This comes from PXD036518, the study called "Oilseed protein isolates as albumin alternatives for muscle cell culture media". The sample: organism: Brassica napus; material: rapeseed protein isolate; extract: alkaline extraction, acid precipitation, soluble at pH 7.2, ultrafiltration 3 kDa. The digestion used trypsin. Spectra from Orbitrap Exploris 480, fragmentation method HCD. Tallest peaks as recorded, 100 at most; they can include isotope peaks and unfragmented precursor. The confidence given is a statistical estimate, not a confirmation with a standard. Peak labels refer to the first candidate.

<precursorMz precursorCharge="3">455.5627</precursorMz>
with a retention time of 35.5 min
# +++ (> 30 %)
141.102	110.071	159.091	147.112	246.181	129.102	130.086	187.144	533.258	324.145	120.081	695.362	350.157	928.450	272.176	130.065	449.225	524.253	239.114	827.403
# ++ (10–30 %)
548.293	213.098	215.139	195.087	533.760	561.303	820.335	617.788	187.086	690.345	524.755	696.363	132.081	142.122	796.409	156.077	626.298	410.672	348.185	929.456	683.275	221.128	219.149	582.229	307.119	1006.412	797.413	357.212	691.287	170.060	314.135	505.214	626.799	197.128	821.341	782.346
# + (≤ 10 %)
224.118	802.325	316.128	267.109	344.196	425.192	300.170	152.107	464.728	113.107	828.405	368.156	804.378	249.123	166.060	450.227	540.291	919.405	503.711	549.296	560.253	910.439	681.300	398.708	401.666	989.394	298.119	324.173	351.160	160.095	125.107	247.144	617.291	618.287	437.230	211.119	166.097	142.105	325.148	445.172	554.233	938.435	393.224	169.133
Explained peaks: y1 +K at 147.112 | y2 +V at 246.181 | y4 +WE at 561.303 | y5 +E at 690.345 | y6 +H at 827.403 | y7 +T at 928.450 | y7^2 at 464.728 | y8^2 +H at 533.258 | y9^2 +W at 626.298 | b2 +LW at 300.170 | b3 +H at 437.230 | b6 +THE at 804.378 | b8^2 +WE at 560.253 | y1-18 at 129.102 | y1-17 at 130.086 | y3-18 at 357.212 | y7-18 at 910.439 | y8-18^2 at 524.253 | y9-18^2 at 617.291 | y9-17^2 at 617.788 | a2 at 272.176 | int. THE at 368.156 | int. WHT at 425.192 | int. EWE at 445.172 | int. HTHE at 505.214 | int. THEW at 554.233 | int. HEWE at 582.229 | imm H at 110.071 | imm W at 159.091 | imm W M+1 at 160.095 | y8-18^2 M+1 at 524.755 | y8^2 M+1 at 533.760 | y9-17^2 M+1 at 618.287 | y9^2 M+1 at 626.799 | y6 M+1 at 828.405 | y7 M+1 at 929.456
Potential peptides: {"LWHTHEWEVK": 0.99}
Mods: none
Elemental formula: C65H89N17O16
Monoisotopic mass: 1363.6673 Da
Backbone bonds with an ion: 8 of 9
Order taken from the database: W7-E8